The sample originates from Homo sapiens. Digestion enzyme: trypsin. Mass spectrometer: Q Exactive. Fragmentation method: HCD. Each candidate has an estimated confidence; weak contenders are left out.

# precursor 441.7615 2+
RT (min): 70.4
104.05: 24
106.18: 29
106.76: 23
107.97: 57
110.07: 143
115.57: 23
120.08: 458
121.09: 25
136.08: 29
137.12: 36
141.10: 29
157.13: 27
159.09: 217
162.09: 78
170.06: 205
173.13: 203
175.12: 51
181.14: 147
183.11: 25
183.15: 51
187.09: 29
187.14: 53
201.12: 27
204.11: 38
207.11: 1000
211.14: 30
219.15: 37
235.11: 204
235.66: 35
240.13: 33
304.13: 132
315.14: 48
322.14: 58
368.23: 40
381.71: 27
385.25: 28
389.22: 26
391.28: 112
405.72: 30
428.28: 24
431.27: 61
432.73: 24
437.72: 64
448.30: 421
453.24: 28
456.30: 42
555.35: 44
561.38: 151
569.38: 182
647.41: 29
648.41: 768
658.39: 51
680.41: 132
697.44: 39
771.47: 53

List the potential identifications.
SFSLGPLR(+6) [99%]

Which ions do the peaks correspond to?
a2 at 207.11, y6 at 648.41, imm(F) at 120.08, y4 at 448.30, b2 at 235.11, internal SL-CO at 173.13, y5 at 561.38, y1 at 181.14, b3-H2O at 304.13, y3 at 391.28, y4-NH3 at 431.27, b3 at 322.14, internal PL-CO at 183.15, internal PL at 211.14, internal SL at 201.12, imm(F)+i at 121.09, internal SL-H2O at 183.11

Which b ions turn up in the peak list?
b2 and b3.

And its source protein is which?
Interferon-induced protein with tetratricopeptide repeats 5 (IFIT5, Q13325), residues 198 to 205.

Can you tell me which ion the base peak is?
Assignment for m/z 207.11: a2, i.e. the first 2 residues (SF), charge 1+, minus CO.

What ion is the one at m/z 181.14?
m/z 181.14 is identified as y1, representing the last residue (R), charge 1+.